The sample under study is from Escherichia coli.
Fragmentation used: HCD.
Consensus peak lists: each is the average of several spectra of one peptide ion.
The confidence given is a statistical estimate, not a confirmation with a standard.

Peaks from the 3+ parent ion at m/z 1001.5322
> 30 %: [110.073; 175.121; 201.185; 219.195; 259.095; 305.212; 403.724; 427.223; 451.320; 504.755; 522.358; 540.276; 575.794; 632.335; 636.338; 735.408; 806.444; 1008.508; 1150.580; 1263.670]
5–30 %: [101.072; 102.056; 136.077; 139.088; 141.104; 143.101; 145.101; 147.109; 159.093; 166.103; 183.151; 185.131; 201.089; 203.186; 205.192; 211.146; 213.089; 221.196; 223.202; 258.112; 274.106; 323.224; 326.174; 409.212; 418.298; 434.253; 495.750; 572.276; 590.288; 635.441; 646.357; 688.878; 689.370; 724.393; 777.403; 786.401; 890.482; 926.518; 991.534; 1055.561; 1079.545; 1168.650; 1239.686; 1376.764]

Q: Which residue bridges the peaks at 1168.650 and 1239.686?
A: A residue mass of 71.037, that of alanine (A), matches the observed gap of 71.036.

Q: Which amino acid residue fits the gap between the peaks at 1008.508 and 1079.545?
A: Gap 71.037: alanine (A), residue mass 71.037.

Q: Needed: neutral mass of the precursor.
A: 3001.575 Da, obtained as 3 × (m/z − 1.00728).

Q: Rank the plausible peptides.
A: [+304.2054]-EAMVASDAALLASGTAALEC[+57.0215]MLAK[+304.2054]
Posterior probability: 0.99

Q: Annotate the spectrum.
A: 102.056 [immonium E]; 258.112 [internal-DAA]; 274.106 [internal-ASD]; 305.212 [tag ion]; 434.253 [b1]; 451.320 [y1]; 522.358 [y2]; 635.441 [y3]; 636.338 [b3]; 735.408 [b4]; 806.444 [b5]; 926.518 [y5]; 1008.508 [b7]; 1055.561 [y6]; 1079.545 [b8]; 1150.580 [b9]; 1168.650 [y7]; 1239.686 [y8]; 1263.670 [b10]; 1376.764 [b11]